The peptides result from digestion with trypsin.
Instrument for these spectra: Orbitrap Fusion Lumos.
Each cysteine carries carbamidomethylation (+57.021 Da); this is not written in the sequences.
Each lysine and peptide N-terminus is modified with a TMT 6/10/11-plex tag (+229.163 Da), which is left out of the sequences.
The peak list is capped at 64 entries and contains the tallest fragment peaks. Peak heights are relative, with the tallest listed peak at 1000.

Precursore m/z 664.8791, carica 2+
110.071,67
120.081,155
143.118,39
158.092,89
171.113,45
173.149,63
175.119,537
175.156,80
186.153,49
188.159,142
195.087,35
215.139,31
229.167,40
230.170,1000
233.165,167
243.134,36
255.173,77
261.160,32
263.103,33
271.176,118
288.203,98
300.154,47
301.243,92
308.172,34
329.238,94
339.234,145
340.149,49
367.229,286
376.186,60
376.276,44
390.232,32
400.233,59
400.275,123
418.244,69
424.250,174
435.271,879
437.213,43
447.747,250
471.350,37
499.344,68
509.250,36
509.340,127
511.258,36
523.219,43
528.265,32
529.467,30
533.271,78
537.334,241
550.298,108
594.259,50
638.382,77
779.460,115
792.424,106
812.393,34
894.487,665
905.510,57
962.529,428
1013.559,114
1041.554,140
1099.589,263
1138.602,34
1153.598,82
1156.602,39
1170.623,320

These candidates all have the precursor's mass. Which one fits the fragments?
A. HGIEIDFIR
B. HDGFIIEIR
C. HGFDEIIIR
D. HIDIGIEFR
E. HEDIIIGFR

Chosen: A (HGIEIDFIR). Matched b and y fragment ions: 15 for A, 6 for B, 7 for C, 3 for D and 3 for E.

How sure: 99%
Ion assignments: 175.119 y1, 288.203 y2, 435.271 y3, 550.298 y4, 792.424 y6, 905.510 y7, 962.529 y8, 367.229 b1, 424.250 b2, 537.334 b3, 779.460 b5, 390.232 b5^2+, 894.487 b6, 447.747 b6^2+, 1041.554 b7, 158.092 y1-NH3, 271.176 y2-NH3, 418.244 y3-NH3, 533.271 y4-NH3, 339.234 a1, 509.340 a3, 1013.559 a7, 143.118 GI-CO internal, 171.113 GI internal, 215.139 IE-CO internal, 233.165 FI-CO internal, 243.134 IE internal, 261.160 FI internal, 263.103 DF internal, 300.154 GIE internal, 376.186 IDF internal, 110.071 immonium H, 120.081 immonium F, 230.170 tag ion